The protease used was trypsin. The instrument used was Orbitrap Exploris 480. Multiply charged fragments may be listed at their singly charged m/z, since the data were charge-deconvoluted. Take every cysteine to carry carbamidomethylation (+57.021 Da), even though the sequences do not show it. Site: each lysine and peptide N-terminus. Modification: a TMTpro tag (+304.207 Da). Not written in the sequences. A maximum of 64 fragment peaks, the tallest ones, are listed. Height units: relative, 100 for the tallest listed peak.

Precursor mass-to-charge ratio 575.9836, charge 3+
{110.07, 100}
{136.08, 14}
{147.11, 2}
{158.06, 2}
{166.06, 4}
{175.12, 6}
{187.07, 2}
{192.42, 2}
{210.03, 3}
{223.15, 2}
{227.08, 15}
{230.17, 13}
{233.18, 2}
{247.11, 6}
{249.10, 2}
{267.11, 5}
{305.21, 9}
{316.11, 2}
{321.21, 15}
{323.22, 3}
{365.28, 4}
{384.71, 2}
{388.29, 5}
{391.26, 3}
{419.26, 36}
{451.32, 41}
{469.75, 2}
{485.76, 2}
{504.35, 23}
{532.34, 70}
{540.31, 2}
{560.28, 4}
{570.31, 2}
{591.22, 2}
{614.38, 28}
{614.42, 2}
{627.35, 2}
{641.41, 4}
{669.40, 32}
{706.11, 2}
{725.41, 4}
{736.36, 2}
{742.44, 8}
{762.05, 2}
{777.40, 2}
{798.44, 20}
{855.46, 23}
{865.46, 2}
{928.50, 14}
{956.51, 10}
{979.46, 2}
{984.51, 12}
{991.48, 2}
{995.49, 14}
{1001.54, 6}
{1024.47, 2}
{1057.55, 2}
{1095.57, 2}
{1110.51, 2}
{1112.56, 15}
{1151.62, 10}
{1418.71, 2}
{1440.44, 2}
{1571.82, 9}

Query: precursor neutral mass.
It is 1724.929 Da, since (m/z − 1.00728) × 3 gives that value.

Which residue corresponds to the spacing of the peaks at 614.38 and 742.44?
The gap comes to 128.06. The residue that fits is glutamine (Q), residue mass 128.06.

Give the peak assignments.
110.07 (imm. H); 532.34 (b2); 451.32 (y1); 419.26 (b1); 669.40 (b3); 614.38 (y2); 504.35 (a2); 855.46 (b5); 798.44 (b4); 1112.56 (b7); 136.08 (imm. Y); 928.50 (y5); 984.51 (b6); 956.51 (a6); 305.21 (intact tag); 742.44 (y3); 267.11 (internal HE); 725.41 (y3-NH3); 641.41 (a3); 391.26 (a1); 1057.55 (y6); 570.31 (parent-NH3^3+); 187.07 (internal EG); 316.11 (internal EGE); 249.10 (internal HE-H2O)

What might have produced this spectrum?
NIHEGEQYK
Assignment confidence: 0.99
Lower-ranked matches: n/a

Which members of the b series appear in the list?
b1, b2, b3, b4, b5, b6 and b7.

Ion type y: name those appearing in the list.
y1, y2, y3, y5 and y6.

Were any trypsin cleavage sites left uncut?
No site was missed.